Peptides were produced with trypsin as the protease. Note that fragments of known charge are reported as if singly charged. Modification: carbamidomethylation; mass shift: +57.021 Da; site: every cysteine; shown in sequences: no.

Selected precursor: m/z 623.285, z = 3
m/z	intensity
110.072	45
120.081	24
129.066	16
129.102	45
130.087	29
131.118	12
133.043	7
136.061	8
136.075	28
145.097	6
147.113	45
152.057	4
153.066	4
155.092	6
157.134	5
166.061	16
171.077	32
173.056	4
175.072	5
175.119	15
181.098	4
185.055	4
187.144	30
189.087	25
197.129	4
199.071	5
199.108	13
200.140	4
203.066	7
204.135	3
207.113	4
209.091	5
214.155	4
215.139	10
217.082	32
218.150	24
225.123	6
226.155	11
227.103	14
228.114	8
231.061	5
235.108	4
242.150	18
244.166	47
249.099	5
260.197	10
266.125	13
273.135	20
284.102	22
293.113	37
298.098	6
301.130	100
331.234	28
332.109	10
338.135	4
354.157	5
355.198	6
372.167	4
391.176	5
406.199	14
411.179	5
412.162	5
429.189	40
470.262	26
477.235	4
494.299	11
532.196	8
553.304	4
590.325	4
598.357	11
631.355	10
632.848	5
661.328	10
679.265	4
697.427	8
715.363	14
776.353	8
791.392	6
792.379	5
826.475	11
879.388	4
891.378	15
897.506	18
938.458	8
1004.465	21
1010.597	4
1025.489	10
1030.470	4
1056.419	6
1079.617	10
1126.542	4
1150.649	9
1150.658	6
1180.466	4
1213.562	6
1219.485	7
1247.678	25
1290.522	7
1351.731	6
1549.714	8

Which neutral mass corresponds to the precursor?
The neutral mass is 1866.833 Da, from (m/z − 1.00728) × 3.

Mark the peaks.
y1 +K 147.11, y2 +I 260.20, y3 +A 331.23, y4 +Y 494.30, y5 +H 631.36, y6 +C 791.39, y7 +F 938.46, y8 +S 1025.49, y9 +T 1126.54, y10 +S 1213.56, b2 +YH 301.13, b3 +Q 429.19, y1-H2O 129.10, y1-NH3 130.09, y13-H2O 1549.71, b3-H2O 411.18, b3-NH3 412.16, b10-H2O 1219.49, b11-NH3^2 679.27, a2 273.14, internal HYA 372.17, internal SFCH 532.20, imm H 110.07, imm F 120.08, imm C(cam) 133.04, imm Y 136.08

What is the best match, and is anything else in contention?
  YHQPESTSFCHYAIK [confident]

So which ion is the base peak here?
The signal at m/z 301.130 corresponds to b2, namely the first 2 residues (YH), charge 1+.

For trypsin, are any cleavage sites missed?
No, none.

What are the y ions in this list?
y1, y2, y3, y4, y5, y6, y7, y8, y9 and y10.